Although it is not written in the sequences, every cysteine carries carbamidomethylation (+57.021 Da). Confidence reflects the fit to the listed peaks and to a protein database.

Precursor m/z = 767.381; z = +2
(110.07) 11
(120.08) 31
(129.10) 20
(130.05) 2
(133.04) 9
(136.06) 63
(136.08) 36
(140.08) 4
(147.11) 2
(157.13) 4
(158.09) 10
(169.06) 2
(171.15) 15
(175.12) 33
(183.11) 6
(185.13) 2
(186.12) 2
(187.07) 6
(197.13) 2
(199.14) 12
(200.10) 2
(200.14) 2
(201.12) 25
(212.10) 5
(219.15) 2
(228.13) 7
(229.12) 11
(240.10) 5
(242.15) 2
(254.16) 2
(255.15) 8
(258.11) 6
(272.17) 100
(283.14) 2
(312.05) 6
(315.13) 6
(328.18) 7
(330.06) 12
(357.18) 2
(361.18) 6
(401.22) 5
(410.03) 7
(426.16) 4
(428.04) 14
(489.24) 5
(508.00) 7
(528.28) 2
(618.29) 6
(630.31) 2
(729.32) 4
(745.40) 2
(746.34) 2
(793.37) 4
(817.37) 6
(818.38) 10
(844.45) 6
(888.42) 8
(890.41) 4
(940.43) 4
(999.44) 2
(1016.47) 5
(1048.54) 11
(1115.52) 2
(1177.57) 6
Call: DLQEGFTQTLEPR
Confidence in the match: 99%
Alternatives: none in contention
Formula: C66H104N18O24
Monoisotopic mass: 1532.7471 Da
Intensity explained: 45%
Bond coverage: 7 of 12
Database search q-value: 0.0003
Precursor neutral mass: 1532.747 Da
Residues the ladder does not order: D1-L2, G5-F6, T7-L10
Peak identities: 175.12 y1 | 272.17 y2 | 401.22 y3 | 844.45 y7 | 1048.54 y9 | 1177.57 y10 | 229.12 b2 | 357.18 b3 | 158.09 y1-NH3 | 254.16 y2-H2O | 255.15 y2-NH3 | 201.12 a2 | 169.06 int(EG-H2O) | 187.07 int(EG) | 240.10 int(QE-H2O) | 242.15 int(LQ) | 258.11 int(QE) | 315.13 int(QEG) | 120.08 immonium F

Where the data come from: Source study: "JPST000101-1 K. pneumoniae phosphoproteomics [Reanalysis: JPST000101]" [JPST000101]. Species of origin: Klebsiella pneumoniae. Conditions of this sample: extract: phosphopeptide enrichment. Proteins were digested with trypsin. Tandem mass spectra were obtained on TripleTOF 5600.